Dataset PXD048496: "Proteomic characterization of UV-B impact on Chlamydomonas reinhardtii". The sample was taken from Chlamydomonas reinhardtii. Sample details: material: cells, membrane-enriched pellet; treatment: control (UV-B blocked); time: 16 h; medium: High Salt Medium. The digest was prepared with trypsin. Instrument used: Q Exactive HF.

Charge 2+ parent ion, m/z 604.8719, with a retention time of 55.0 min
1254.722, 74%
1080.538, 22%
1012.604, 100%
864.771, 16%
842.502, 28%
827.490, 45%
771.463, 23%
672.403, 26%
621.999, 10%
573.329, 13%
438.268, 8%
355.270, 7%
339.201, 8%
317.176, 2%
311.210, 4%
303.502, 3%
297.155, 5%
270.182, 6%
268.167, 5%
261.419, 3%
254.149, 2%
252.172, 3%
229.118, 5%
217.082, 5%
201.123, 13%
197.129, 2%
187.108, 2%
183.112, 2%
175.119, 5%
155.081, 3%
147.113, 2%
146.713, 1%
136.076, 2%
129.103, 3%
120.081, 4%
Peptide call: VPGLAVVIVGER
Reliability: very strong
Mods: none; Molecular formula: C55H97N15O15; Monoisotopic mass: 1207.7289 Da; Explained intensity: 49%; Bond coverage: 7 of 11; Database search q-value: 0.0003; From protein: Uncharacterized protein (CHLRE_17g698450v5, A0A2K3CNR2); Measured neutral mass: 1207.729 Da; Stretches of unproven order: V1-P2, I8-E11
Annotated peaks: 1012.604 = y10+, 842.502 = y8+, 672.403 = y6+, 771.463 = y7+, 573.329 = y5+, 438.268 = b5+, 339.201 = PGLA internal, 270.182 = AVV internal, 175.119 = y1+, 155.081 = PG internal, 197.129 = b2+, 254.149 = b3+